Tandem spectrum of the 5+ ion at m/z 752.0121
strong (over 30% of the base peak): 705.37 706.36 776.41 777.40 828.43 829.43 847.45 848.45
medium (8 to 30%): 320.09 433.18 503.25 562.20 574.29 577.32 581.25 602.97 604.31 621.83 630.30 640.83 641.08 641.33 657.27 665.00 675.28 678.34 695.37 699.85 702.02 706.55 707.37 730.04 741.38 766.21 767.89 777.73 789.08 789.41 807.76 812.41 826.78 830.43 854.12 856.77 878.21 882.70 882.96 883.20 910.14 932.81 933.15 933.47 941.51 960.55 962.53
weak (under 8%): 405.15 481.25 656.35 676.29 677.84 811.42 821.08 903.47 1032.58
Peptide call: TKPHINIGTIGHVDHGKTTLTAAITM(ox)ALAATGNSKAK 0.90
Elemental formula: C162H275N49O51S | Precursor mass error: +2.4 ppm | Intensity explained: 27% | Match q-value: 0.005 | Precursor neutral mass: 3755.024 Da | Order taken from the database: T1-I5, N6-T9, I10-H15, G16-T21, A22-A27, G32-N33, S34-K37
Explained peaks: 433.18 is y4; 604.31 is y6; 705.37 is y7; 776.41 is y8; 847.45 is y9; 960.55 is y10; 767.89 is y16++; 577.32 is b5; 962.53 is b9; 811.42 is b15++; 777.40 is y8 isotope; 848.45 is y9 isotope

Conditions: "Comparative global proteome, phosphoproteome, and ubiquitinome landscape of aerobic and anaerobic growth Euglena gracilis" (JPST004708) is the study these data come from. Source organism: Euglena gracilis. The sample: strain: NIES-48; material: cells; treatment: aerobic; medium: nitrogen-free modified Cramer-Myers medium pH 3.5; extract: K-epsilon-GG ubiquitin remnant peptide enrichment; method: timsTOF HT, 60 min gradient, DDA. Protease used: trypsin. Fragments were measured at unit resolution, so match them within 0.5 m/z.